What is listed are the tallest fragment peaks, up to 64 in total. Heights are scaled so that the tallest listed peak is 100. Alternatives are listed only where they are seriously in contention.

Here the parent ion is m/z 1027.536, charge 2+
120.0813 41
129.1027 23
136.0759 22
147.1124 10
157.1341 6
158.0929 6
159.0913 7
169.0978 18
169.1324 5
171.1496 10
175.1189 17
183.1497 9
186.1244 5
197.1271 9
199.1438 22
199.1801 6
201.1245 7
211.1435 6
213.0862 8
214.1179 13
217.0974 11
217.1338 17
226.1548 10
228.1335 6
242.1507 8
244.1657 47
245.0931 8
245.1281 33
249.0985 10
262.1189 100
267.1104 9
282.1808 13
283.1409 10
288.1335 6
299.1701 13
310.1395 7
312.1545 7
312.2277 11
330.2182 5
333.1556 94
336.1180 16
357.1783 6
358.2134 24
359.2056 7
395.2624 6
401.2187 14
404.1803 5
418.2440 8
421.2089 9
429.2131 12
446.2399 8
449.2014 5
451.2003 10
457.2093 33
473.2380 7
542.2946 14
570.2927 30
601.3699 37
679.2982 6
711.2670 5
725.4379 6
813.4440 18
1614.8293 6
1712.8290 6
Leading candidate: FNAIYGDIFTVPDPFIPK (strong, 90%)
Modified residues: none; Chemical formula: C101H144N20O26; Intensity explained: 69%; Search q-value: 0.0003; Source protein: Tryptophan--tRNA ligase (trpS, B4F0B6); Protein positions: 172-189; Taxon: Proteus mirabilis; Precursor neutral mass: 2053.057 Da; Order taken from the database: F1-N2, Y5-V11, P12-D13, P14-I16
Explained peaks: 120.0813 -> immonium F, 129.1027 -> y1-H2O, 136.0759 -> immonium Y, 147.1124 -> y1, 169.1324 -> int(VP-CO), 183.1497 -> int(IP-CO), 197.1271 -> int(VP), 201.1245 -> int(TV), 211.1435 -> int(IP), 213.0862 -> int(PD), 217.1338 -> int(PF-CO), 226.1548 -> y2-H2O, 244.1657 -> y2, 245.0931 -> b2-NH3, 245.1281 -> int(PF), 262.1189 -> b2, 299.1701 -> int(NAI), 310.1395 -> int(PDP), 312.1545 -> int(VPD), 333.1556 -> b3, 336.1180 -> int(YGD), 358.2134 -> int(PFI), 418.2440 -> a4, 429.2131 -> b4-NH3, 446.2399 -> b4, 449.2014 -> int(IYGD), 457.2093 -> int(PDPF), 473.2380 -> int(DPFI), 570.2927 -> int(PDPFI), 601.3699 -> y5, 813.4440 -> y7

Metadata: The study's record names Candida albicans and Proteus mirabilis HI4320. Sample conditions: strain: HI4320; medium: KBM cell culture medium; treatment: none (unconditioned medium); time: 5 h. Peptides were produced with trypsin as the protease. The spectra were recorded on Q Exactive HF.